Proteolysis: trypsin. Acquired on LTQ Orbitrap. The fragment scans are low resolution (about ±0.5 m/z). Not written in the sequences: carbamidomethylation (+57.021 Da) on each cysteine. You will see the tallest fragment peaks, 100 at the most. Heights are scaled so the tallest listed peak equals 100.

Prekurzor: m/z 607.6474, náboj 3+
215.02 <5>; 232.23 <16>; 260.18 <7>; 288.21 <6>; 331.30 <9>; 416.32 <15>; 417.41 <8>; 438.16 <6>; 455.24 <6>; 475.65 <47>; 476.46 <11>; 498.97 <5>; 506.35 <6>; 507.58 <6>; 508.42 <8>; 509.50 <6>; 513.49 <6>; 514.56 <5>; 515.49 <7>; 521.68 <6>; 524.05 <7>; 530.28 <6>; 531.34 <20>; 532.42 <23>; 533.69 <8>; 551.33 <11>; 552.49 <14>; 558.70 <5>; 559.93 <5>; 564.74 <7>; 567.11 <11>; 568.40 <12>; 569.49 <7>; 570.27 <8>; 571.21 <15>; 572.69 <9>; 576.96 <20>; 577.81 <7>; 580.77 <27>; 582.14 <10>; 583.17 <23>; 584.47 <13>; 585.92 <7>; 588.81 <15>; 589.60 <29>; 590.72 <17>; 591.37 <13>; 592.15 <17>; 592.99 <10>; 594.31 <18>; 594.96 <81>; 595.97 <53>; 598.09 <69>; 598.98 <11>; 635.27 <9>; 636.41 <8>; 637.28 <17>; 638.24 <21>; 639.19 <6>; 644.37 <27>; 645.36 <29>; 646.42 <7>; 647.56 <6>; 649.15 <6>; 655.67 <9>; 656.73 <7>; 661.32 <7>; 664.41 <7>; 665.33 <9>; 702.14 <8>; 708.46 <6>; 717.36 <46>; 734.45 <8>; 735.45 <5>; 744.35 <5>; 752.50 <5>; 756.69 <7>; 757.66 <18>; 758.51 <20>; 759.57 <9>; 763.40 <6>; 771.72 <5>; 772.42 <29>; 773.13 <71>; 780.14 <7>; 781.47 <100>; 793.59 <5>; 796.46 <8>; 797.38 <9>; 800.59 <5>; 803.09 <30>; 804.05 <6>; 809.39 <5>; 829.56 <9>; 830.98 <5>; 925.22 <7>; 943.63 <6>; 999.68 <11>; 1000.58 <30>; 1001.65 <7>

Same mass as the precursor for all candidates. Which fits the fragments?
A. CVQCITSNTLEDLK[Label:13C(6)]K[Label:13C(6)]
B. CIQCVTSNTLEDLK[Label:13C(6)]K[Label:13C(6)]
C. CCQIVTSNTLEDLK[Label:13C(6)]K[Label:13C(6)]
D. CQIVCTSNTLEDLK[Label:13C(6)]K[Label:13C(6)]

Final answer: A, CVQCITSNTLEDLK[Label:13C(6)]K[Label:13C(6)].

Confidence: 99%
Fragment matches: y5 at 644.37, y6 at 757.66, y11++ at 637.28, y12++ at 717.36, y13++ at 781.47, y14++ at 830.98, b2 at 260.18, b5 at 661.32, b10++ at 589.60, b6-H2O at 744.35, b7-H2O++ at 416.32